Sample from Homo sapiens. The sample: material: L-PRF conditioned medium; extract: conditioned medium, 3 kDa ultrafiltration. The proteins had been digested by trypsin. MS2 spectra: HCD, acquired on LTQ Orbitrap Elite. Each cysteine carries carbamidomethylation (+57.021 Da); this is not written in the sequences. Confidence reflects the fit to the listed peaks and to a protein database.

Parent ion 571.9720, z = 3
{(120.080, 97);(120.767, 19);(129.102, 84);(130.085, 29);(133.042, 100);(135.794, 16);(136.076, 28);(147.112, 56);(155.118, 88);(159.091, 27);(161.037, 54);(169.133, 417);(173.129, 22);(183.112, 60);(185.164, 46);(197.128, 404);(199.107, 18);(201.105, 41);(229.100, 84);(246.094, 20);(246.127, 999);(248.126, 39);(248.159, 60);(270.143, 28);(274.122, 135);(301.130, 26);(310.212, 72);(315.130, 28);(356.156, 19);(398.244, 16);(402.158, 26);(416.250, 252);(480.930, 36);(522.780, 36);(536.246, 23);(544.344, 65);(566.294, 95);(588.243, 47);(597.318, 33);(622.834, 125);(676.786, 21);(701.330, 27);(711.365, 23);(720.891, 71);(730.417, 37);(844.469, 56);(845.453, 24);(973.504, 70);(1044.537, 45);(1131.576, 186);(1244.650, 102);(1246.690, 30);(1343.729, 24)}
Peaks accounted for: y1 = 147.112 | y2 = 248.159 | y4 = 416.250 | y5 = 544.344 | y6 = 730.417 | y7 = 844.469 | y8 = 973.504 | y9 = 1044.537 | y9²⁺ = 522.780 | y10 = 1131.576 | y10²⁺ = 566.294 | y11 = 1244.650 | y11²⁺ = 622.834 | y12 = 1343.729 | y13²⁺ = 720.891 | y13³⁺ = 480.930 | b2 = 274.122 | y1-H2O = 129.102 | y1-NH3 = 130.085 | y4-H2O = 398.244 | a1 = 133.042 | a2 = 246.127 | internal-PV-CO = 169.133 | internal-PV = 197.128 | internal-PAT = 270.143 | internal-NW = 301.130 | internal-LPV = 310.212 | internal-AEN = 315.130 | internal-SAEN = 402.158 | immonium W = 159.091
ID: CLPVISAENWKPATK
Confidence in the match: 99%
PTMs: only the fixed ones | Formula: C77H124N20O22S | Error: +1.3 ppm | Bond coverage: 12 of 14 | Observed mass: 1712.894 Da | Termini: one end was not made by the enzyme